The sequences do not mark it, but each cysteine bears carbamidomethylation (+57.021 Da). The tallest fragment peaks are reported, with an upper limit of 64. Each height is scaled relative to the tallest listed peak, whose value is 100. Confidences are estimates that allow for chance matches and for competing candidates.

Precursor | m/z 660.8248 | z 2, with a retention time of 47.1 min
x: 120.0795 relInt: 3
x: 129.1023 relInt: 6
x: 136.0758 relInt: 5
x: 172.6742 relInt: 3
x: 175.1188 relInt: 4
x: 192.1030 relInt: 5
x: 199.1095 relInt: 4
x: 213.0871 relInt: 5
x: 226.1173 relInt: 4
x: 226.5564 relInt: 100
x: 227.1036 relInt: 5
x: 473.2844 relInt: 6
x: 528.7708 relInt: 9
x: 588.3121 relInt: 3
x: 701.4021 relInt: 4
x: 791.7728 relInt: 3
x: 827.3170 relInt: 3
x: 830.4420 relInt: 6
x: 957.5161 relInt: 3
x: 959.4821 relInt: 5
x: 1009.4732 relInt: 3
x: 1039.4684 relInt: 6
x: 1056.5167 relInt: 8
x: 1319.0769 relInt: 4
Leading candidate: YTPEELDGLQR
Estimated confidence: confident
Modifications: none
Calculated monoisotopic mass: 1319.6357 Da
Precursor error: -0.5 ppm
Cleavages seen: 7 of 10
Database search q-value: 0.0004
Neutral mass: 1319.635 Da
Order not fixed by the main ion series: Y1-T2, G8-Q10
Fragment assignments:
x: 120.0795 relInt: 3 id: ?
x: 129.1023 relInt: 6 id: ?
x: 136.0758 relInt: 5 id: Y immonium
x: 172.6742 relInt: 3 id: ?
x: 175.1188 relInt: 4 id: y1
x: 192.1030 relInt: 5 id: ?
x: 199.1095 relInt: 4 id: ?
x: 213.0871 relInt: 5 id: ?
x: 226.1173 relInt: 4 id: ?
x: 226.5564 relInt: 100 id: ?
x: 227.1036 relInt: 5 id: ?
x: 473.2844 relInt: 6 id: y4
x: 528.7708 relInt: 9 id: y9++
x: 588.3121 relInt: 3 id: y5
x: 701.4021 relInt: 4 id: y6
x: 791.7728 relInt: 3 id: ?
x: 827.3170 relInt: 3 id: ?
x: 830.4420 relInt: 6 id: y7
x: 957.5161 relInt: 3 id: ?
x: 959.4821 relInt: 5 id: y8
x: 1009.4732 relInt: 3 id: ?
x: 1039.4684 relInt: 6 id: ?
x: 1056.5167 relInt: 8 id: ?
x: 1319.0769 relInt: 4 id: ?

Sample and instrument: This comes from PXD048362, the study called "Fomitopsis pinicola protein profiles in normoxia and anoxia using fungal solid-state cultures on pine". The sample is from Fomitopsis pinicola. The proteins underwent trypsin digestion. Measurements were performed with Orbitrap Exploris 480 as the instrument.